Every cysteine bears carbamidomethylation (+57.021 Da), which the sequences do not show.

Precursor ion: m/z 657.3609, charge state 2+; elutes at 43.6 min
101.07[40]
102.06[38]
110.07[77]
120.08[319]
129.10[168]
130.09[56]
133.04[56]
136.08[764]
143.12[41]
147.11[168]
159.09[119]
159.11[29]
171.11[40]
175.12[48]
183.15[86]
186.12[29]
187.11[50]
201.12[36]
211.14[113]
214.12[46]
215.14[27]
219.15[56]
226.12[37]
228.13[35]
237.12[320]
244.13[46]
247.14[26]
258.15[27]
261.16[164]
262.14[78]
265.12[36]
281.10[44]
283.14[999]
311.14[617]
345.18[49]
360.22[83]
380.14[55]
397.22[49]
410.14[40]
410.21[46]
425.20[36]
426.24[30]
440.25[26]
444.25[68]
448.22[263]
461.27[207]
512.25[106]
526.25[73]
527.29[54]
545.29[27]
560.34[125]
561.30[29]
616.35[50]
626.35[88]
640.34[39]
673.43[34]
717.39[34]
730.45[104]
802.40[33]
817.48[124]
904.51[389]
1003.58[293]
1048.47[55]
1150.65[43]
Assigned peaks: 283.14 -> a2; 136.08 -> imm. Y; 311.14 -> b2; 904.51 -> y9; 120.08 -> imm. F; 1003.58 -> y10; 461.27 -> y4; 147.11 -> y1; 129.10 -> y1-H2O; 261.16 -> y2; 560.34 -> y5; 817.48 -> y8; 730.45 -> y7; 360.22 -> y3; 444.25 -> y4-NH3; 219.15 -> FV-CO internal; 130.09 -> y1-NH3; 187.11 -> VS internal; 345.18 -> SSGI internal; 244.13 -> y2-NH3; 214.12 -> VN internal; 410.21 -> b3; 1150.65 -> y11; 143.12 -> GI-CO internal; 171.11 -> GI internal; 201.12 -> VT internal; 673.43 -> y6; 159.11 -> VS-CO internal; 186.12 -> VN-CO internal; 258.15 -> SGI internal; 247.14 -> FV internal
Top candidate: YFVSSGIVTVNK
Probability: 99%
Runners-up: none close
Precursor error: +3.5 ppm; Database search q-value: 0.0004; Protein match: ATP synthase F(1) complex subunit delta, mitochondrial (LOC116294842, A0A6P8HT25); Precursor neutral mass: 1312.707 Da; Residues the ladder does not order: none

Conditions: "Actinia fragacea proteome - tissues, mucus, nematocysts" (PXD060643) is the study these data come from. Organism: Actinia fragacea. The sample: extract: SDT buffer protein extract, trypsin digest. Digestion: trypsin. The fragmentation method was HCD, and the measurements were made on Q Exactive HF.